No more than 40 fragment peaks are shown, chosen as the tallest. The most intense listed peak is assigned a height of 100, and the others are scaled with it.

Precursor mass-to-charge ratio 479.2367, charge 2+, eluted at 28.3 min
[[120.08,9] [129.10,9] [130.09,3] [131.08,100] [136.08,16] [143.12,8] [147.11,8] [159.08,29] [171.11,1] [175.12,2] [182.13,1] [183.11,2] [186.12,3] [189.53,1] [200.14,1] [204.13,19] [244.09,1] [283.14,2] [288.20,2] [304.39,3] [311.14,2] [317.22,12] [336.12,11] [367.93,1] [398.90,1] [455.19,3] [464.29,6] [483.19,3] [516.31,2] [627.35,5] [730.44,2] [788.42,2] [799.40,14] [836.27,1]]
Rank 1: SAGDYFLGK (0.99)
Precursor error: -1.6 ppm; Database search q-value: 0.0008; Stretches of unproven order: S1-A2, G3-D4
Fragment annotation:
ion	m/z
y1	147.11
y2	204.13
y3	317.22
y4	464.29
y5	627.35
y7	799.40
b2	159.08
y1-H2O	129.10
y1-NH3	130.09
y2-H2O	186.12
a2	131.08
internal LG-CO	143.12
internal LG	171.11
internal AGD	244.09
internal YF-CO	283.14
internal YF	311.14
internal GDY	336.12
internal GDYF	483.19
immonium F	120.08
immonium Y	136.08

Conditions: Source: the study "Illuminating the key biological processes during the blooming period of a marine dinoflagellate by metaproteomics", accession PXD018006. The biological material was derived from Prorocentrum donghaiense. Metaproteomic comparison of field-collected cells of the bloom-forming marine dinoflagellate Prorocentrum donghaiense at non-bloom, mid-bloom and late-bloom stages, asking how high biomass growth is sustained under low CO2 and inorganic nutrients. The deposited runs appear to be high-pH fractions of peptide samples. Sample details: material: cells (field phytoplankton); setting: coastal sea, dinoflagellate bloom area; extract: tryptic peptides, high-pH reversed-phase fraction. Enzyme: trypsin. Run on Q Exactive HF, fragmented with HCD.